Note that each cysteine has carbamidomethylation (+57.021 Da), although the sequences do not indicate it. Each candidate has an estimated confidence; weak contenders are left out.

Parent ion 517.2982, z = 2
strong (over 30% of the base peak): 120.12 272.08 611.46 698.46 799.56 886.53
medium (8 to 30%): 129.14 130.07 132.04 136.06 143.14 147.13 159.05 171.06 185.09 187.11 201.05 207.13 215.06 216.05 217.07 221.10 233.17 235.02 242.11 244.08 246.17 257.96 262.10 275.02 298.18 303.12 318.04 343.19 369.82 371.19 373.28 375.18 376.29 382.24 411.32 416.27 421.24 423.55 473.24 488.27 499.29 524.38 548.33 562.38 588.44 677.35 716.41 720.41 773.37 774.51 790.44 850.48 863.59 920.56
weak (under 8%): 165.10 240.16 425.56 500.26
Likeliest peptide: FSTSSLLLR[+10.0083]
Posterior probability: 99%
Lower-ranked matches: none close
PTMs: a heavy SILAC label on R9
Calculated monoisotopic mass: 1032.5843 Da
Mass error: -2.4 ppm
Explained intensity: 28%
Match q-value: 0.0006
From protein: General transcription factor 3C polypeptide 5 (GTF3C5, Q9Y5Q8)
Residues whose order the peaks leave open: none
Peak identities: 185.09 y1 | 207.13 a2 | 235.02 b2 | 298.18 y2 | 411.32 y3 | 524.38 y4 | 611.46 y5 | 698.46 y6 | 799.56 y7 | 886.53 y8

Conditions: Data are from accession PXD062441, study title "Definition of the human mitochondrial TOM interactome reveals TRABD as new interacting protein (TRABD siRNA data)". This sample is of Homo sapiens origin. Experimental condition: strain: HEK293 Flp-In T-REx; material: whole cell lysate; medium: SILAC DMEM high glucose with 10% dialyzed FBS; time: 72 h after siRNA transfection; silac mix: TRABD siRNA versus non-targeting siRNA. The proteins had been digested by trypsin. Acquisition details: instrument Orbitrap Ascend, fragmentation HCD. Fragments were measured at unit resolution, so match them within 0.5 m/z.